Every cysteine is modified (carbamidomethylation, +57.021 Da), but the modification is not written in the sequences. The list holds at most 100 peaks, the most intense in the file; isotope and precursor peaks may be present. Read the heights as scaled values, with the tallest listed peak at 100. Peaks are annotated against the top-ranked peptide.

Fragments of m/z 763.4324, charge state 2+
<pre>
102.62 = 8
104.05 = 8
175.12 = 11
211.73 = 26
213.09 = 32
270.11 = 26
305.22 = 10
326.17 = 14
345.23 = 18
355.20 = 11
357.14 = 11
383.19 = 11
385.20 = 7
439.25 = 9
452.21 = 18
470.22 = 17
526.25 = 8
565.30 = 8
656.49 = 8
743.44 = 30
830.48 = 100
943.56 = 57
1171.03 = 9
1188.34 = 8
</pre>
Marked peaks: 175.12 is y1 | 345.23 is y3 | 743.44 is y7 | 830.48 is y8 | 943.56 is y9 | 355.20 is b4 | 470.22 is b5 | 452.21 is b5-H2O | 565.30 is b6-H2O | 213.09 is internal PD | 270.11 is internal GPD | 326.17 is internal PDL | 357.14 is internal SGPD | 383.19 is internal GPDL | 439.25 is internal PDLI
Hits: {"LSGPDLISGLVEGLR": "confident"}
Intensity explained: 80%; Bonds covered: 7 of 14; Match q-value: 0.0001; From protein: Phosphomannomutase (manB2, Q0K7R0); Location: 53-67

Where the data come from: Sampled organism(s): Cupriavidus necator H16. Recorded for this sample: strain: Re2058/pCB113 (derived from H16); material: promoter pull-down eluate from crude protein extract; medium: mineral salts medium with canola oil and urea; treatment: promoter DNA pull-down. The peptides result from digestion with trypsin. Source instrument: Q Exactive HF. Charge deconvolution was applied to those fragments whose charge was readable.